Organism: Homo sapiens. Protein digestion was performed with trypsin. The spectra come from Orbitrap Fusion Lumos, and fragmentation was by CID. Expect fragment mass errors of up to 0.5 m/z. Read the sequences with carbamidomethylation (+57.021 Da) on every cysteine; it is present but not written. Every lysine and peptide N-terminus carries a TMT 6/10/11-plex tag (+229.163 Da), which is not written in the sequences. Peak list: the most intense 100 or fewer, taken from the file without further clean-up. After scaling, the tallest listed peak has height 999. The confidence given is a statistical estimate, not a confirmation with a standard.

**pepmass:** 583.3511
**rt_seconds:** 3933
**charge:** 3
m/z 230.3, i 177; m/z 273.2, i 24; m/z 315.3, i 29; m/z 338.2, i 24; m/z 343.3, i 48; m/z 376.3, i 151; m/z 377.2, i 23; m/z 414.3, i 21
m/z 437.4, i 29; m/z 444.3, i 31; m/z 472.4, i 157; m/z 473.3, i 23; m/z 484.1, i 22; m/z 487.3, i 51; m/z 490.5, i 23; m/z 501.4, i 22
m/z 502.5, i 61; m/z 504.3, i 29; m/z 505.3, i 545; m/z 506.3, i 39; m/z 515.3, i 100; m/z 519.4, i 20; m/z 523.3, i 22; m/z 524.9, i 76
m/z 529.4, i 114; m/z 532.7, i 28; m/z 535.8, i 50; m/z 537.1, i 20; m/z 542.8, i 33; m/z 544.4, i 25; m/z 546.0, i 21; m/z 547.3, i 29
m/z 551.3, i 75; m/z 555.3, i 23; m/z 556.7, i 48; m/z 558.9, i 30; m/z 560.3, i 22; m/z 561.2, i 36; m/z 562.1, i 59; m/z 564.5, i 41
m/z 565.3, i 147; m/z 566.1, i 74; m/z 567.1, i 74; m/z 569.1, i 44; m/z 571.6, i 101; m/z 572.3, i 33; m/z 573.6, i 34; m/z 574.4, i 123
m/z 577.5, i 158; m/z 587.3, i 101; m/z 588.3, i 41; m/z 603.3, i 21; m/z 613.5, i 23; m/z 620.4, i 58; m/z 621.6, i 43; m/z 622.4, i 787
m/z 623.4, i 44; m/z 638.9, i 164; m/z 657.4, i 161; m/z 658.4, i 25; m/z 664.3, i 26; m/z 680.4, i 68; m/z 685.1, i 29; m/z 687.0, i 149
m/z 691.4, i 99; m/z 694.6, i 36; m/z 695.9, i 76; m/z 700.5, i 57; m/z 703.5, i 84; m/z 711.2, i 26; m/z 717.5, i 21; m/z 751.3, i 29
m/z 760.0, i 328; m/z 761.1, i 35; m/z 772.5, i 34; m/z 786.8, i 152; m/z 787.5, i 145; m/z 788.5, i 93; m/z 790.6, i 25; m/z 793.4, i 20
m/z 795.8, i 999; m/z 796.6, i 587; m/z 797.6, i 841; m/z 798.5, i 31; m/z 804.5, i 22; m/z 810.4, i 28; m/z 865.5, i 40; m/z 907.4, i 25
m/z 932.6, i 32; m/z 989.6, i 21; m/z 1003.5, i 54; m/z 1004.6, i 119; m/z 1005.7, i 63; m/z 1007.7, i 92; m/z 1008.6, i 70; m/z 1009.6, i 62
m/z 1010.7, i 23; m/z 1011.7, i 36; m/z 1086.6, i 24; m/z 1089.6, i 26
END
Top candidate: LEDLKADEK, probability 99%
Molecular formula: C69[13C]12H137N14[15N]3O24
Theoretical neutral mass: 1747.0336 Da
Intensity explained: 33%
Bond coverage: 8 of 8
Protein's organism: Homo sapiens
Peaks accounted for: {"315.3": "a1", "343.3": "b1", "376.3": "y1", "377.2": "y1 13C", "444.3": "a2", "472.4": "b2", "473.3": "b2 13C", "487.3": "y2-H2O", "505.3": "y2", "506.3": "y2 13C", "524.9": "y5²⁺", "529.4": "b5²⁺", "565.3": "b6²⁺", "577.5": "p-H2O³⁺", "587.3": "b3", "588.3": "b3 13C", "620.4": "y3", "622.4": "b7²⁺", "638.9": "y7²⁺", "687.0": "b8²⁺", "691.4": "y4", "703.5": "y8²⁺"}